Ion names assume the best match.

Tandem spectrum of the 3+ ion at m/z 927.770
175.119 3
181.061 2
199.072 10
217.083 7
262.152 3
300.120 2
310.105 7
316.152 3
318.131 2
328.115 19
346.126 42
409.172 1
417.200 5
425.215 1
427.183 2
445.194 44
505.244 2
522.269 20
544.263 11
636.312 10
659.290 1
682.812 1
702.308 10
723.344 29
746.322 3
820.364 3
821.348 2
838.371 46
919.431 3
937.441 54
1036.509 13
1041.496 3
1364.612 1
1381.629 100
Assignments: y1 at 175.119, y2 at 262.152, y3 at 425.215, y4 at 522.269, y5 at 636.312, y6 at 723.344, y7 at 838.371, y8 at 937.441, y9 at 1036.509, y4-NH3 at 505.244, y7-H2O at 820.364, y7-NH3 at 821.348, y8-H2O at 919.431, int. SE-H2O at 199.072, int. SE at 217.083, int. SEV at 316.152
Peptide call: (ac)-SGDGGGGRVRIEKMSSEVVDSNPYSR - very likely, 90%
Modified residues: acetylation on the N-terminus
Formula: C113H185N37O43S
Backbone bonds with an ion: 9 of 25
Protein: Ubiquitin-like modifier-activating enzyme 5 (UBA5, Q9GZZ9)
Protein positions: 30-55
Taxon: Homo sapiens
Observed mass: 2780.288 Da
Stretches of unproven order: S1-E17

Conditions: In terms of species, the sample is from Homo sapiens. The digest was prepared with trypsin. Fragmentation: HCD.